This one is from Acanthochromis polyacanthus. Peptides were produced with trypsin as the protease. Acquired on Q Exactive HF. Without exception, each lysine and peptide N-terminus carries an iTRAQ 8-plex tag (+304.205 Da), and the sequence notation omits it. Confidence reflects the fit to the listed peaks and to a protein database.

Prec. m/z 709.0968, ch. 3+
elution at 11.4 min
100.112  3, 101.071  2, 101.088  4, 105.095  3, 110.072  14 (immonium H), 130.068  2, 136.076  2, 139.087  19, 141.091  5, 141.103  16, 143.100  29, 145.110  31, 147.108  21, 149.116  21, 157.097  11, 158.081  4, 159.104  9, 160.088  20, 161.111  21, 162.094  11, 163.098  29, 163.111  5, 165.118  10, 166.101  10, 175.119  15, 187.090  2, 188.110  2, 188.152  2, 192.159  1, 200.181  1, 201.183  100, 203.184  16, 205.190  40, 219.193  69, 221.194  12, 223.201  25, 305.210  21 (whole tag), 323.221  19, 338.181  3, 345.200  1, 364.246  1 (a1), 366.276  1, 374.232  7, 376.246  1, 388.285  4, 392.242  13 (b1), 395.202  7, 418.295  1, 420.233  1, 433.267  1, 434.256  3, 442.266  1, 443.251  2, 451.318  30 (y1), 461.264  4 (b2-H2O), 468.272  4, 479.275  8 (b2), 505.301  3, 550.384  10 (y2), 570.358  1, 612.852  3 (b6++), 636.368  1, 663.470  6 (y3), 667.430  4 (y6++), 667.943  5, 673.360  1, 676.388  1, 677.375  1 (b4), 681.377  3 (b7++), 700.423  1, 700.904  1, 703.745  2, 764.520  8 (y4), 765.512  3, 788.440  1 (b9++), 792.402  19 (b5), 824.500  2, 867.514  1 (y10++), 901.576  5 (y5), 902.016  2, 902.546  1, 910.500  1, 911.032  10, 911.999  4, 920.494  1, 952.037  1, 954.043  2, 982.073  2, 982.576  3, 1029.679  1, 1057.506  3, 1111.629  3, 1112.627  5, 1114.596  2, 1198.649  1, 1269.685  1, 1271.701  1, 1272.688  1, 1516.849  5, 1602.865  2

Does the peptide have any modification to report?
No modifications to list.

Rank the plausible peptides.
#1 SSPTDKHTLVK - 99%

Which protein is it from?
ATPase plasma membrane Ca2+ transporting 2 (A0A3Q1ENI2), residues 794 to 804 (shared; other genes: 16).

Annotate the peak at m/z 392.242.
The peak at m/z 392.242 comes from b1, that is, the first residue (S), charge 1+.

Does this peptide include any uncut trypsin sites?
n = 1; after K6.